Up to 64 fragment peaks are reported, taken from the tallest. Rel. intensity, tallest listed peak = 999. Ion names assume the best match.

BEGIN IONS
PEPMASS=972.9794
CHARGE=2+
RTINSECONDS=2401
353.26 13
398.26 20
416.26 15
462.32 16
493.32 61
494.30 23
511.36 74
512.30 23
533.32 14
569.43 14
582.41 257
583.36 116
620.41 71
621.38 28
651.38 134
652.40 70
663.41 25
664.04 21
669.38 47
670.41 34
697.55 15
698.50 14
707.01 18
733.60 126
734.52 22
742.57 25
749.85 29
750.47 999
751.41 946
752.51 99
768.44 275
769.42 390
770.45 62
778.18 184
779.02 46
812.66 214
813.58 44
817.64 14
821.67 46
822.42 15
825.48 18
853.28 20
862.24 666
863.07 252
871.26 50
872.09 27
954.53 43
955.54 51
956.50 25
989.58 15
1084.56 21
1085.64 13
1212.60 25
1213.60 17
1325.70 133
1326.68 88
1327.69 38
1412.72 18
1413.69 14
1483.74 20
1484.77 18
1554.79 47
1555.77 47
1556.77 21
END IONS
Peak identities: 462.32 y4+, 533.32 y5+, 620.41 y6+, 621.38 y6+ isotope, 669.38 a6+, 733.60 y7+, 734.52 y7+ isotope, 1084.56 b9+, 1085.64 b9+ isotope, 1212.60 b10+, 1213.60 b10+ isotope, 1325.70 b11+, 1326.68 b11+ isotope, 1412.72 b12+, 1413.69 b12+ isotope, 1554.79 b14+, 1555.77 b14+ isotope
Peptide: AQQLQQQMQQISAASVW
Confidence: good
Also possible: none in contention
Modifications: none; Elemental formula: C83H133N25O27S; Monoisotopic mass: 1943.9523 Da; Precursor mass error: -4.2 ppm; Explained intensity: 12%; Cleavages seen: 6 of 16; From protein: CUGBP Elav-like family member 1 (CELF1, Q92879); Location: 198-214; Measured neutral mass: 1943.944 Da; Cleavage: one end was not made by the enzyme; Residues whose order the peaks leave open: A1-Q9, S15-W17

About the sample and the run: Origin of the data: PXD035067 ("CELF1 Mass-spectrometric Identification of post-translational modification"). The material is from Homo sapiens. GFP-trap immunoprecipitation of GFP-CELF1, SDS-PAGE gel excision (50-120 kDa), trypsin or chymotrypsin digestion; nano-LC C18 45 min gradient, Orbitrap Fusion Lumos DDA top 30, CID ion trap MS/MS; Mascot search with phospho and GlyGly modifications. Conditions of this sample: strain: MCF-10A; material: cells, GFP-CELF1 immunoprecipitate gel band; genotype: overexpression of GFP-tagged wild-type CELF1; extract: chymotrypsin digest. enzyme=chymotrypsin. MS2 spectra: CID, acquired on Orbitrap Fusion Lumos. Fragment m/z values are accurate only to about 0.5.